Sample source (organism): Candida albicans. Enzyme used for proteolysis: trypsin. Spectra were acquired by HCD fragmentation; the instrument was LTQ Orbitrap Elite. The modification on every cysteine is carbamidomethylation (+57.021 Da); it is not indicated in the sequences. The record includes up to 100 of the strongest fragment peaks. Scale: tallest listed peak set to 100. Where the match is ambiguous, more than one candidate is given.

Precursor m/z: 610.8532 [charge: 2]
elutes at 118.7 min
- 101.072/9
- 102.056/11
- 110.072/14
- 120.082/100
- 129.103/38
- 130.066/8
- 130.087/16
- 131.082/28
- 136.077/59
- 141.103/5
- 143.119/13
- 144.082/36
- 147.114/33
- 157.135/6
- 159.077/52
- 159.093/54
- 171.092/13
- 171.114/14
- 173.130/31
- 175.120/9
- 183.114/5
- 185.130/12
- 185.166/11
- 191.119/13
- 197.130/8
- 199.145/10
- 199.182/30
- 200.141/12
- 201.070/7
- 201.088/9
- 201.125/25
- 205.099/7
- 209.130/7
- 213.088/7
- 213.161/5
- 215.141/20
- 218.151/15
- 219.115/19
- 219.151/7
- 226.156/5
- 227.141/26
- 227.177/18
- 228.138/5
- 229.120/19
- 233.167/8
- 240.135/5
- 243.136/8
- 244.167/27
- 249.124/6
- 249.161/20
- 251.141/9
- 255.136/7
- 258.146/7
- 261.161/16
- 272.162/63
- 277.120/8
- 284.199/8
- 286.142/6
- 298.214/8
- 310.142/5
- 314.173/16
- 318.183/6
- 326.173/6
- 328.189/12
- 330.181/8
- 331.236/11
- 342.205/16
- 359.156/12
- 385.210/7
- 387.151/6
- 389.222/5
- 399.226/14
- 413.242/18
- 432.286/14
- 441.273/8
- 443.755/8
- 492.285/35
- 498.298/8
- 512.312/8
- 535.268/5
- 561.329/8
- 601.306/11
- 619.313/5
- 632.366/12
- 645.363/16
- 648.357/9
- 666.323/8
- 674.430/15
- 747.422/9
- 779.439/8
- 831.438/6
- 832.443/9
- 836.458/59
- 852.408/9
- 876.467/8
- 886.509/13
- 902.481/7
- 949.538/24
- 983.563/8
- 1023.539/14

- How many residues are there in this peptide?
  A total of 12 residues.

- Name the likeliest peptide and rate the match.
  SALLGFAETLAK
Match confidence: high
Other possibilities: none close

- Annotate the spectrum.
  102.06	imm(E)
120.08	imm(F)
129.10	y1-H2O
130.09	y1-NH3
131.08	a2
147.11	y1
159.08	b2
200.14	y2-H2O
201.13	y2-NH3
218.15	y2
244.17	a3
272.16	b3
284.20	internal LLG
298.21	internal ALL
318.18	internal LGF
331.24	y3
389.22	internal LGFA
432.29	y4
561.33	y5
632.37	y6
779.44	y7
836.46	y8
949.54	y9

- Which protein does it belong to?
  Peroxisomal hydratase-dehydrogenase-epimerase (FOX2, A0A1D8PJ13), residues 168 to 179.